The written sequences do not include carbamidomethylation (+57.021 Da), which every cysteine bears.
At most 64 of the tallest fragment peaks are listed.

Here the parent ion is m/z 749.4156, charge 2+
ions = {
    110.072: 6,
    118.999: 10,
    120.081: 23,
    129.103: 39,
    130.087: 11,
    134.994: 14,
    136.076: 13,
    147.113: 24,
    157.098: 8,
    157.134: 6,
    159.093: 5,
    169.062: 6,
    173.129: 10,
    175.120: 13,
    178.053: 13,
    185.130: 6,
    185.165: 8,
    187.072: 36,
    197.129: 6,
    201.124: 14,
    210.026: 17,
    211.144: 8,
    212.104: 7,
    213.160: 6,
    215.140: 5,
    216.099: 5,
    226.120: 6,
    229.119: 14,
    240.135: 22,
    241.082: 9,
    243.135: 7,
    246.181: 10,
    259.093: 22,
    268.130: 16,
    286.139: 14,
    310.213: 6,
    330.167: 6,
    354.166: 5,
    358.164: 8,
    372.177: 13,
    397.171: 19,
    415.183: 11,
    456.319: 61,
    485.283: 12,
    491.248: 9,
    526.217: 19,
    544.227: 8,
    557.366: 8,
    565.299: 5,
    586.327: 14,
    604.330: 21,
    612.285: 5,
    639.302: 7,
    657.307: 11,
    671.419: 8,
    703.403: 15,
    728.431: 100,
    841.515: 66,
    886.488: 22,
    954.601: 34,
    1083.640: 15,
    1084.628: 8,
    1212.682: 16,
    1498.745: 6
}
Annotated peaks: y1 at 147.113; y2 at 246.181; y4 at 456.319; y5 at 557.366; y7 at 728.431; y8 at 841.515; y9 at 954.601; y10 at 1083.640; y11 at 1212.682; b2 at 187.072; b3 at 286.139; b4 at 415.183; b5 at 544.227; b6 at 657.307; y1-H2O at 129.103; y1-NH3 at 130.087; b2-H2O at 169.062; b3-H2O at 268.130; b4-H2O at 397.171; b5-H2O at 526.217; b6-H2O at 639.302; GV internal at 157.098; LV-CO internal at 185.165; VE-CO internal at 201.124; PL internal at 211.144; LV internal at 213.160; EL-CO internal at 215.140; NT internal at 216.099; VE internal at 229.119; EE-H2O internal at 241.082; EL internal at 243.135; EE internal at 259.093; PLV internal at 310.213; EEL-H2O internal at 354.166; VEE internal at 358.164; EEL internal at 372.177
Top hit: EGVEELIGNTPLVK
Match probability: 0.90
Chemical formula: C66H112N16O23 | Monoisotopic mass: 1496.8086 Da | Matched intensity: 69% | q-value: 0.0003 | Protein: Putative mitochondrial cysteine synthase (MCY1, P53206)

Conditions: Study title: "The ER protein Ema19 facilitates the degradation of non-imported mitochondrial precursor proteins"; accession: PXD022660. Species listed for the study: Chlamydomonas reinhardtii and Saccharomyces cerevisiae. Sample conditions: material: cell lysate; medium: full medium with 2% glucose; extract: GFP-Trap co-immunoprecipitation, on-bead tryptic digest. Protease used: trypsin. MS instrument: Q Exactive HF. These are deconvoluted peaks, so an ion of higher charge, the precursor included, can appear at its 1+ m/z.